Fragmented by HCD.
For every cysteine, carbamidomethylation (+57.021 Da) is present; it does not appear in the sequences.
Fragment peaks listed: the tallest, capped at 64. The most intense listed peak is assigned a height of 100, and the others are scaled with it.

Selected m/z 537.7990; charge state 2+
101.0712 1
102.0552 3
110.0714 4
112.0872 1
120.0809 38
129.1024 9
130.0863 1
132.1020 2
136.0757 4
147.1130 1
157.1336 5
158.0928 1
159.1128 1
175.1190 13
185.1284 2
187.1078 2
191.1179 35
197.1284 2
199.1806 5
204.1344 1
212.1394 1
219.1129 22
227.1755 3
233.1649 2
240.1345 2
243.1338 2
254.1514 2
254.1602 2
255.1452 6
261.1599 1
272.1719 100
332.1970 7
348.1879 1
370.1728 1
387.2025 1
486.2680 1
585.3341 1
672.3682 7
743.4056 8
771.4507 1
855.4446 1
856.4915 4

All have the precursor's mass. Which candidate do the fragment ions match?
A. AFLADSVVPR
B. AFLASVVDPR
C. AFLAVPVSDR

Answer: B
Match counts for b and y ions: 7 for A, 10 for B and 6 for C.

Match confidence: high, 99%
Peak assignments: 112.0872 imm(R-17), 120.0809 imm(F), 157.1336 internal LA-28, 158.0928 y1-17, 159.1128 internal SV-28, 175.1190 y1, 185.1284 internal LA, 187.1078 internal SV, 191.1179 a2, 219.1129 b2, 233.1649 internal FL-28, 254.1602 y2-18, 255.1452 y2-17, 261.1599 internal FL, 272.1719 y2, 332.1970 b3, 370.1728 y3-17, 387.2025 y3, 486.2680 y4, 585.3341 y5, 672.3682 y6, 743.4056 y7, 856.4915 y8